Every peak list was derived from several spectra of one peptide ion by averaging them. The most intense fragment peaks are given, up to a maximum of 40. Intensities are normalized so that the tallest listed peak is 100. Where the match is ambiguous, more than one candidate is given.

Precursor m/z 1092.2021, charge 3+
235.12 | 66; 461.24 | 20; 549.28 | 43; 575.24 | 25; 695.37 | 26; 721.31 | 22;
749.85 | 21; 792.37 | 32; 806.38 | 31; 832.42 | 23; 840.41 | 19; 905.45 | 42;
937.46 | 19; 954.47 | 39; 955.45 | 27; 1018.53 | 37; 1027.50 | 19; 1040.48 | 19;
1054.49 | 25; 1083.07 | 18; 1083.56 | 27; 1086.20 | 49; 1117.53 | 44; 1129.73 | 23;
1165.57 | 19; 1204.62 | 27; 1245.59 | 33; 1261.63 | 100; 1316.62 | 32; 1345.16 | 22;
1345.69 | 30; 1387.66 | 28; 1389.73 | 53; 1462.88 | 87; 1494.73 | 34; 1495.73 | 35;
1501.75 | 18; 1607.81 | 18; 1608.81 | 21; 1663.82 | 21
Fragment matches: y4 = 549.28, y6 +NE = 792.37, y7 +L = 905.45, y8 +L = 1018.53, y9 +W = 1204.62, y10 +G = 1261.63, y11 +K = 1389.73, y11++ = 695.37, b2 +HP = 235.12, b7 = 806.38, b9 +YA = 1040.48, b18-NH3++ = 1027.50, prec-H2O+++ = 1086.20
Ranked matches:
1) HPDTQLNYANEFDLNIKGWLLNEPNYR (90%)
Calculated mass: 3273.5843 Da
Share of listed intensity explained: 42%
Bond coverage: 10 of 26
Protein's organism: Escherichia coli

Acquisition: The sample analysed here came from Escherichia coli. Spectra were acquired by HCD fragmentation.